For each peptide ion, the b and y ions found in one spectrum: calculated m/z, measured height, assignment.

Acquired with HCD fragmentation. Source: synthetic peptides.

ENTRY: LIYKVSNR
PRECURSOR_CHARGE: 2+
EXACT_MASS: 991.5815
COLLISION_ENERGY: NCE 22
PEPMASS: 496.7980
383.714 ; intensité 9999 <y6++>,
766.421 ; intensité 5454 <y6+>,
475.262 ; intensité 3820 <y4+>,
227.175 ; intensité 3418 <b2+>,
603.357 ; intensité 2221 <y5+>,
440.256 ; intensité 1839 <y7++>,
376.194 ; intensité 1516 <y3+>,
390.239 ; intensité 817 <b3+>,
617.402 ; intensité 721 <b5+>,
518.334 ; intensité 343 <b4+>,
302.182 ; intensité 339 <y5++>,
175.119 ; intensité 313 <y1+>,
289.162 ; intensité 231 <y2+>,
879.505 ; intensité 112 <y7+>,
704.434 ; intensité 84 <b6+>,
818.477 ; intensité 82 <b7+>
//

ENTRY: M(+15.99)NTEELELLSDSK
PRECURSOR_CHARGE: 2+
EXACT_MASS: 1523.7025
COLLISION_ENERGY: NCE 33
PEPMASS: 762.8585
262.086 ; intensité 9999 <b2+>,
436.204 ; intensité 9564 <y4+>,
234.145 ; intensité 7016 <y2+>,
549.288 ; intensité 6147 <y5+>,
662.372 ; intensité 5380 <y6+>,
791.415 ; intensité 4663 <y7+>,
904.499 ; intensité 4414 <y8+>,
1033.541 ; intensité 3886 <y9+>,
1162.584 ; intensité 3652 <y10+>,
363.133 ; intensité 2976 <b3+>,
1263.631 ; intensité 2768 <y11+>,
349.172 ; intensité 2571 <y3+>,
147.113 ; intensité 1387 <y1+>,
492.176 ; intensité 860 <b4+>,
621.218 ; intensité 822 <b5+>,
1377.674 ; intensité 602 <y12+>,
863.345 ; intensité 510 <b7+>,
734.303 ; intensité 384 <b6+>,
976.429 ; intensité 168 <b8+>,
632.319 ; intensité 83 <y11++>
//

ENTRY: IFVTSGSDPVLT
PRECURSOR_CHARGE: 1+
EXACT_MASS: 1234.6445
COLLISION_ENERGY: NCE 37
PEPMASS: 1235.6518
261.160 ; intensité 9999 <b2+>,
360.228 ; intensité 1582 <b3+>,
429.271 ; intensité 1138 <y4+>,
461.276 ; intensité 755 <b4+>,
605.329 ; intensité 123 <b6+>,
548.308 ; intensité 113 <b5+>,
692.361 ; intensité 98 <b7+>,
904.441 ; intensité 84 <b9+>,
807.388 ; intensité 71 <b8+>,
332.218 ; intensité 64 <y3+>,
120.066 ; intensité 62 <y1+>
//

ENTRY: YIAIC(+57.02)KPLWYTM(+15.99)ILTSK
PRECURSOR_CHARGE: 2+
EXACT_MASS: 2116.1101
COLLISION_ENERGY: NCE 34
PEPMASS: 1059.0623
348.192 ; intensité 9999 <b3+>,
277.155 ; intensité 7856 <b2+>,
335.193 ; intensité 2859 <y3+>,
1368.723 ; intensité 2751 <y11+>,
234.145 ; intensité 1687 <y2+>,
448.277 ; intensité 1601 <y4+>,
147.113 ; intensité 1144 <y1+>,
461.276 ; intensité 1035 <b4+>,
809.444 ; intensité 1004 <y7+>,
972.507 ; intensité 784 <y8+>,
1158.586 ; intensité 665 <y9+>,
749.401 ; intensité 665 <b6+>,
561.361 ; intensité 583 <y5+>,
1145.618 ; intensité 520 <b9+>
//

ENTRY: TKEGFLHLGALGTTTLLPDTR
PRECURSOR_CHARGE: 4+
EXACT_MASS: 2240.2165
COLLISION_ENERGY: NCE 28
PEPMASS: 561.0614
488.246 ; intensité 9999 <y4+>,
276.167 ; intensité 3740 <y2+>,
601.330 ; intensité 2605 <y5+>,
244.627 ; intensité 2057 <y4++>,
764.412 ; intensité 1885 <b15++>,
714.414 ; intensité 1471 <y6+>,
820.954 ; intensité 1468 <b16++>,
663.364 ; intensité 731 <b13++>,
713.888 ; intensité 653 <b14++>,
301.169 ; intensité 602 <y5++>,
612.840 ; intensité 580 <b12++>,
815.462 ; intensité 374 <y7+>,
584.330 ; intensité 367 <b11++>,
492.269 ; intensité 338 <b9++>,
230.150 ; intensité 300 <b2+>,
391.194 ; intensité 285 <y3+>,
813.425 ; intensité 194 <b7+>,
527.788 ; intensité 181 <b10++>,
877.496 ; intensité 147 <b17++>,
676.366 ; intensité 132 <b6+>,
463.758 ; intensité 122 <b8++>,
407.216 ; intensité 119 <b7++>,
585.333 ; intensité 110 <b17+++>,
359.193 ; intensité 88 <b3+>,
175.119 ; intensité 86 <y1+>,
1167.652 ; intensité 83 <b11+>,
563.282 ; intensité 66 <b5+>,
926.509 ; intensité 63 <b8+>,
442.579 ; intensité 52 <b13+++>,
408.235 ; intensité 46 <y7++>,
916.510 ; intensité 45 <y8+>,
408.896 ; intensité 44 <b12+++>,
1325.721 ; intensité 36 <b13+>,
1054.568 ; intensité 36 <b10+>
//

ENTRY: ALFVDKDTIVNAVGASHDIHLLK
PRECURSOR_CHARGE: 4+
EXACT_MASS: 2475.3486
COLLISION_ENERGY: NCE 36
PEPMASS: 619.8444
1090.600 ; intensité 9999 <y10+>,
147.113 ; intensité 9481 <y1+>,
185.128 ; intensité 7070 <b2+>,
545.804 ; intensité 6635 <y10++>,
890.462 ; intensité 5888 <b8+>,
260.197 ; intensité 5849 <y2+>,
546.292 ; intensité 4069 <b5+>,
595.338 ; intensité 3881 <y11++>,
687.878 ; intensité 3857 <y13++>,
332.197 ; intensité 3835 <b3+>,
510.340 ; intensité 3257 <y4+>,
630.857 ; intensité 3095 <y12++>,
737.412 ; intensité 3086 <y14++>,
962.542 ; intensité 3051 <y8+>,
789.414 ; intensité 2602 <b7+>,
1003.546 ; intensité 2549 <b9+>,
373.281 ; intensité 2427 <y3+>,
438.259 ; intensité 2151 <y7++>,
517.293 ; intensité 2081 <y9++>,
875.510 ; intensité 2064 <y7+>,
1189.669 ; intensité 1988 <y11+>,
481.775 ; intensité 1869 <y8++>,
187.144 ; intensité 1622 <y3++>,
764.750 ; intensité 1520 <y21+++>,
395.211 ; intensité 1369 <b7++>,
623.424 ; intensité 1368 <y5+>,
431.265 ; intensité 1318 <b4+>,
1033.579 ; intensité 1294 <y9+>,
644.351 ; intensité 1235 <b12++>
//

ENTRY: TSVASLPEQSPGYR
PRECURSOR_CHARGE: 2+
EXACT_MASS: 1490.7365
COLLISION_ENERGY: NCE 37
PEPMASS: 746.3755
933.442 ; intensité 9999 <y8+>,
1204.596 ; intensité 1606 <y11+>,
1133.559 ; intensité 1600 <y10+>,
1046.526 ; intensité 1250 <y9+>,
707.347 ; intensité 1248 <y6+>,
492.257 ; intensité 1113 <y4+>,
189.087 ; intensité 844 <b2+>,
175.119 ; intensité 715 <y1+>,
288.155 ; intensité 657 <b3+>,
579.289 ; intensité 588 <y5+>,
836.390 ; intensité 419 <y7+>,
467.225 ; intensité 300 <y8++>,
359.193 ; intensité 161 <b4+>,
1303.664 ; intensité 110 <y12+>
//

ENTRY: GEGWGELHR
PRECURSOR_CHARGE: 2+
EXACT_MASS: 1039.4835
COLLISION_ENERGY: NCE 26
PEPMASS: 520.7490
611.326 ; intensité 9999 <y5+>,
427.717 ; intensité 7079 <y7++>,
854.427 ; intensité 4399 <y7+>,
187.071 ; intensité 1844 <b2+>,
425.262 ; intensité 1499 <y3+>,
312.178 ; intensité 1360 <y2+>,
399.206 ; intensité 1355 <y6++>,
797.405 ; intensité 1313 <y6+>,
175.119 ; intensité 1214 <y1+>,
554.305 ; intensité 1070 <y4+>,
430.172 ; intensité 841 <b4+>,
492.238 ; intensité 785 <y8++>,
866.379 ; intensité 559 <b8+>,
244.093 ; intensité 299 <b3+>,
306.167 ; intensité 238 <y5++>,
616.236 ; intensité 208 <b6+>,
487.194 ; intensité 183 <b5+>,
729.320 ; intensité 155 <b7+>
//

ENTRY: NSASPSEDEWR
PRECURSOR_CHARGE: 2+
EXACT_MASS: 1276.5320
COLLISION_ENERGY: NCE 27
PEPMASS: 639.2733
918.395 ; intensité 9999 <y7+>,
1005.427 ; intensité 4628 <y8+>,
202.082 ; intensité 3889 <b2+>,
273.119 ; intensité 2702 <b3+>,
459.701 ; intensité 2593 <y7++>,
360.151 ; intensité 2237 <b4+>,
1076.464 ; intensité 2163 <y9+>,
503.217 ; intensité 1056 <y8++>,
821.342 ; intensité 676 <y6+>,
361.198 ; intensité 563 <y2+>,
605.268 ; intensité 430 <y4+>,
490.241 ; intensité 418 <y3+>,
734.310 ; intensité 298 <y5+>,
175.119 ; intensité 223 <y1+>,
1163.496 ; intensité 91 <y10+>,
582.252 ; intensité 63 <y10++>,
538.736 ; intensité 41 <y9++>,
457.204 ; intensité 17 <b5+>,
673.279 ; intensité 15 <b7+>,
544.236 ; intensité 13 <b6+>,
411.175 ; intensité 12 <y6++>
//

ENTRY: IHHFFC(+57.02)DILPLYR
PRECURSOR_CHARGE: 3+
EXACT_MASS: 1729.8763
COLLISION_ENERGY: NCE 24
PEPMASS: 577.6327
548.319 ; intensité 9999 <y4+>,
535.747 ; intensité 5771 <b8++>,
479.205 ; intensité 4621 <b7++>,
661.403 ; intensité 2356 <y5+>,
274.663 ; intensité 2253 <y4++>,
592.289 ; intensité 2195 <b9++>,
1070.488 ; intensité 2081 <b8+>,
957.404 ; intensité 1612 <b7+>,
1183.572 ; intensité 633 <b9+>,
889.514 ; intensité 601 <y7+>,
331.205 ; intensité 515 <y5++>,
774.487 ; intensité 434 <y6+>,
421.692 ; intensité 397 <b6++>,
682.346 ; intensité 296 <b5+>,
451.266 ; intensité 269 <y3+>,
535.278 ; intensité 199 <b4+>,
740.874 ; intensité 194 <y11++>,
388.209 ; intensité 176 <b3+>,
525.276 ; intensité 166 <y8++>,
809.403 ; intensité 161 <y12++>,
842.377 ; intensité 157 <b6+>,
251.150 ; intensité 148 <b2+>,
338.182 ; intensité 112 <y2+>,
175.119 ; intensité 106 <y1+>,
1049.545 ; intensité 94 <y8+>,
341.677 ; intensité 81 <b5++>,
1196.613 ; intensité 40 <y9+>
//

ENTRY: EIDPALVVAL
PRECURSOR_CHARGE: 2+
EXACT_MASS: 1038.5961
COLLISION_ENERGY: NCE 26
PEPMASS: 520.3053
738.403 ; intensité 9999 <b7+>,
203.139 ; intensité 8256 <y2+>,
132.102 ; intensité 6542 <y1+>,
837.472 ; intensité 3432 <b8+>,
639.335 ; intensité 2519 <b6+>,
243.134 ; intensité 1907 <b2+>,
302.207 ; intensité 1562 <y3+>
//

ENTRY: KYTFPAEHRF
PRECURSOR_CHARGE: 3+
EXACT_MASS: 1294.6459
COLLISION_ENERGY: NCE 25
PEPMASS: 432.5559
378.693 ; intensité 9999 <y6++>,
756.379 ; intensité 6938 <y6+>,
540.282 ; intensité 6865 <b4+>,
588.289 ; intensité 6161 <y4+>,
459.246 ; intensité 5527 <y3+>,
584.283 ; intensité 5414 <y9++>,
659.326 ; intensité 4238 <y5+>,
452.227 ; intensité 3654 <y7++>,
502.751 ; intensité 2334 <y8++>,
230.127 ; intensité 1647 <y3++>,
708.372 ; intensité 1213 <b6+>,
903.447 ; intensité 1055 <y7+>,
319.171 ; intensité 952 <b5++>,
322.187 ; intensité 927 <y2+>,
393.213 ; intensité 790 <b3+>,
166.086 ; intensité 582 <y1+>,
292.166 ; intensité 490 <b2+>,
294.648 ; intensité 483 <y4++>,
837.414 ; intensité 263 <b7+>,
1004.495 ; intensité 210 <y8+>,
354.689 ; intensité 158 <b6++>,
565.791 ; intensité 148 <b9++>,
330.167 ; intensité 125 <y5++>,
637.334 ; intensité 99 <b5+>,
419.211 ; intensité 88 <b7++>,
487.740 ; intensité 74 <b8++>
//